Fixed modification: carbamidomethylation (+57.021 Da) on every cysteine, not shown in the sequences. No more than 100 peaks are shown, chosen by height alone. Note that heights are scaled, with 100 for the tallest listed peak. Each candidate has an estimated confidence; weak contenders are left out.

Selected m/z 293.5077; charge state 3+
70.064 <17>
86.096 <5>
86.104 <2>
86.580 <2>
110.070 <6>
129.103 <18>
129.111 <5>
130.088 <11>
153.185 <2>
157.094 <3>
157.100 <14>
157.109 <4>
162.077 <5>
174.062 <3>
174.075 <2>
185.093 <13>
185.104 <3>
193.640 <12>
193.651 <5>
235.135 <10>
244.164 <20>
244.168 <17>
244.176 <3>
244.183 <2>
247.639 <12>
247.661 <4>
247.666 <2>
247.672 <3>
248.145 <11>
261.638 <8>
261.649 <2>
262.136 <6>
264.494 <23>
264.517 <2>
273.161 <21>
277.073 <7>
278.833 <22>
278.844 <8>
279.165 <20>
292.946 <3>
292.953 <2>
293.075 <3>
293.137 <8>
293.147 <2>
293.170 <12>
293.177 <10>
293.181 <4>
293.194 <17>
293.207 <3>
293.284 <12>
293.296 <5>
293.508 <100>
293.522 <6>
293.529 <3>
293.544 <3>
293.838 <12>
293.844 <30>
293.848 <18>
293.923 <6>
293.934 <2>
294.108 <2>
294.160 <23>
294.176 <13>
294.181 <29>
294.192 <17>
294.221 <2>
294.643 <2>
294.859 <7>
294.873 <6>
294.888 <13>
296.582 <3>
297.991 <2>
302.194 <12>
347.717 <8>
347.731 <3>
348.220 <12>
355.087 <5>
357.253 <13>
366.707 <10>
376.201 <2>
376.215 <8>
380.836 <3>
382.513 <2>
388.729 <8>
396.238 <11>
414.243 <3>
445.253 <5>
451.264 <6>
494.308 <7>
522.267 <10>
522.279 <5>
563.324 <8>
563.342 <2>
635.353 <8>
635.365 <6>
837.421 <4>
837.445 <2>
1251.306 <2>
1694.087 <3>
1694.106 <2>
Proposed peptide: (+26.02)-SASLHLPK, 75%
Fragment assignments: immonium P (70.064); immonium L/I (86.096); immonium H (110.070); y1-H2O (129.103); y1-NH3 (130.088); a2 (157.094); b2 (185.093); y2 (244.164); y4²⁺ (247.661); b5²⁺ (261.638); parent³⁺ (293.508); y6²⁺ (347.717); y3 (357.253); b7²⁺ (366.707); y4 (494.308); b5 (522.267); b6 (635.353)

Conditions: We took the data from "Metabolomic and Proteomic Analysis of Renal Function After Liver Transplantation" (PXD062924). Sample from Homo sapiens. Sample conditions: run type: pooled QC; method: iterative MS/MS, 8 µl injection, HSA/immunoglobulin depleted. The proteins underwent trypsin digestion. Peptides were fragmented with CID.